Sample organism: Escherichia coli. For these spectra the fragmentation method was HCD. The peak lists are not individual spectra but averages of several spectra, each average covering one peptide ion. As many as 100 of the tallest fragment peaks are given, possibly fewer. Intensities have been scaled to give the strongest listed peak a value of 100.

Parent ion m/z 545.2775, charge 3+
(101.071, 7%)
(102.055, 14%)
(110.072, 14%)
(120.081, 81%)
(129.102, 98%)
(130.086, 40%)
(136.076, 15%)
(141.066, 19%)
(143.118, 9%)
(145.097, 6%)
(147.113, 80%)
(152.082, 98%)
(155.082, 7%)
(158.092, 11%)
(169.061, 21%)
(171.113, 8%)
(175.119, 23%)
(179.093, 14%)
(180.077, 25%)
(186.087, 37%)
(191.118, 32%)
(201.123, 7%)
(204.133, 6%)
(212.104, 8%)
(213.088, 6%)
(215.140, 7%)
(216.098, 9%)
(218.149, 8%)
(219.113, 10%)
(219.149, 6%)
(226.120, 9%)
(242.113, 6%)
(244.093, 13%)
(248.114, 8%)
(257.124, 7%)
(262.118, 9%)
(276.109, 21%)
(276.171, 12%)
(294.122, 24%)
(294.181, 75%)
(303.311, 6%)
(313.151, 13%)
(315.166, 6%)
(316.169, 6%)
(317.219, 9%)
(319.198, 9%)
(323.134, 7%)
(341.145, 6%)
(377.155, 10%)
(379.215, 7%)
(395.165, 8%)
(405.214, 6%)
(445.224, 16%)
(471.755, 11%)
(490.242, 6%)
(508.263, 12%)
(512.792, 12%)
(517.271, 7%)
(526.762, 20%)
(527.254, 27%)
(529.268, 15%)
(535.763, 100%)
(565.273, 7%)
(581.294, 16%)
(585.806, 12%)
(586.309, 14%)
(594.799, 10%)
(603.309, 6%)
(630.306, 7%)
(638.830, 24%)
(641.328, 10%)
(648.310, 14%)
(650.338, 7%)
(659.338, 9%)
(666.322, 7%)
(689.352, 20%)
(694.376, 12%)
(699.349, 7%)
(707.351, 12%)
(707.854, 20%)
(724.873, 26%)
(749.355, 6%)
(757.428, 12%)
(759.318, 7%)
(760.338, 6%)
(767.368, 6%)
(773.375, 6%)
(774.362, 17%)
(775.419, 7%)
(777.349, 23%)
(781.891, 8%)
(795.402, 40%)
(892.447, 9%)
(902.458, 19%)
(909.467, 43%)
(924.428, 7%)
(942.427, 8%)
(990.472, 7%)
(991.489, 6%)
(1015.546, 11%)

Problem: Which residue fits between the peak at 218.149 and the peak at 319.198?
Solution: That is a gap of 101.049, so it matches threonine (T) (residue mass 101.048).

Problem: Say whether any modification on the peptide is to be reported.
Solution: Yes, this peptide has oxidation to kynurenine on W6.

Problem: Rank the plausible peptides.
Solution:
#1 ANATAW[Trp->Kynurenin]LKDNPETAK	99%

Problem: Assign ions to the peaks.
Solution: 129.102 y1-H2O | 147.113 y1 | 130.086 y1-NH3 | 186.087 b2 | 724.873 y13++ | 638.830 y11++ | 169.061 b2-NH3 | 689.352 y12++ | 902.458 y8 | 774.362 y7 | 102.055 imm. E | 1015.546 y9 | 158.092 a2 | 641.328 y6-H2O | 594.799 y10-NH3++ | 659.338 y6 | 319.198 y3 | 218.149 y2 | 781.891 y14++ | 257.124 b3 | 201.123 y2-NH3 | 603.309 y10++ | 341.145 b4-NH3 | 773.375 y14-NH3++

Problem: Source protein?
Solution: Protein RecA (recA, P0A7G6), residues 304 to 318.